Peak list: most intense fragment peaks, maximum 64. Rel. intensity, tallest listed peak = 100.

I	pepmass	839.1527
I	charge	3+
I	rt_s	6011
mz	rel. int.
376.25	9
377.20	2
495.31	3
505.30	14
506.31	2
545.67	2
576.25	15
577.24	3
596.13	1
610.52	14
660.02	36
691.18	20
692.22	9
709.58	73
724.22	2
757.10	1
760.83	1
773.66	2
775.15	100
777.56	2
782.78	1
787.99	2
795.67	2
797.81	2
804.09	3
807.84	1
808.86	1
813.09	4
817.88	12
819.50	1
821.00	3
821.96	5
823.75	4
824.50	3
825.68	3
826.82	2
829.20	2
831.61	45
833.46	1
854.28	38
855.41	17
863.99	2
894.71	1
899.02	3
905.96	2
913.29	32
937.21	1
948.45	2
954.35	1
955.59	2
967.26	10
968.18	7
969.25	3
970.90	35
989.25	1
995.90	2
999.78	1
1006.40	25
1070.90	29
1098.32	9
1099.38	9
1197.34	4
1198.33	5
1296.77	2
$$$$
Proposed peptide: [+229.1629]-K[+229.1629]FGVVTEVVMIYDAEK[+229.1629]
Reliability: 0.99
Mods: a TMT 6/10/11-plex tag on the N-terminus, a TMT 6/10/11-plex tag on K1 and a TMT 6/10/11-plex tag on K16
Calculated mass: 2514.4376 Da
Bond coverage: 12 of 15
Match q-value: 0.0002
Species: Mus musculus
Order not shown by the fragments: K1-V4
Assigned peaks:
376.25	y1
505.30	y2
576.25	y3
691.18	y4
854.28	y5
967.26	y6
1098.32	y7
1197.34	y8
813.09	y12^2
495.31	b5^2
545.67	b6^2
610.52	b7^2
660.02	b8^2
709.58	b9^2
775.15	b10^2
831.61	b11^2
913.29	b12^2
970.90	b13^2
1006.40	b14^2
1070.90	b15^2
377.20	y1+i
506.31	y2+i
577.24	y3+i
692.22	y4+i
855.41	y5+i
968.18	y6+i

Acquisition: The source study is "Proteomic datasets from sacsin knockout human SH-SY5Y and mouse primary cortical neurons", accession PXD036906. Sample: Mus musculus. The sample was digested using trypsin. Fragmentation method: CID. The fragment scans are low resolution (about ±0.5 m/z).